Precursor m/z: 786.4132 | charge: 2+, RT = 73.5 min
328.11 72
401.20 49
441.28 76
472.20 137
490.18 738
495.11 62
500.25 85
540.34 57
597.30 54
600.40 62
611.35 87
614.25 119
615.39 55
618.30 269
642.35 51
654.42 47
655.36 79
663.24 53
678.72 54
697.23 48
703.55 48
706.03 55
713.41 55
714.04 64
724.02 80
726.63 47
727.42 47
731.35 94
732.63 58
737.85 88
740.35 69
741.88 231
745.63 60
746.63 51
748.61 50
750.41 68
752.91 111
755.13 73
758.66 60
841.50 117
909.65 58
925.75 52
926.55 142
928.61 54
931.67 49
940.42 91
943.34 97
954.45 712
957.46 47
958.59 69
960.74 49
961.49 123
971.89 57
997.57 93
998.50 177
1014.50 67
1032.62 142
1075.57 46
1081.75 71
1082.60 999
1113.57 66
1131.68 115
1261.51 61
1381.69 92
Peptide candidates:
1) DVIIVADDLKPSDTA (near certain, 99%)
Modifications: none
Error: +1.8 ppm
Matched intensity: 61%
Bond coverage: 9 of 14
Protein match: Phosphoenolpyruvate-protein phosphotransferase (ptsI, Q600I5)
Measured neutral mass: 1570.812 Da
Residues whose order the peaks leave open: D1-I3, P11-D13
Fragment ions:
490.18 y(5)
618.30 y(6)
731.35 y(7)
961.49 y(9)
1032.62 y(10)
1131.68 y(11)
328.11 b(3)
441.28 b(4)
540.34 b(5)
611.35 b(6)
841.50 b(8)
954.45 b(9)
1082.60 b(10)
1381.69 b(13)
741.88 b(14)²⁺
713.41 y(7)-H2O
943.34 y(9)-H2O
1014.50 y(10)-H2O
1113.57 y(11)-H2O
926.55 a(9)
472.20 y(5)-H2O or y(9)-H2O²⁺

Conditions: Organisms in this study: Mesomycoplasma hyopneumoniae 232 and Mycoplasma feriruminatoris. Proteins were cut into peptides with trypsin. Instrument: LTQ Orbitrap Velos (fragmentation by CID). Fragment tolerance: 0.5 m/z.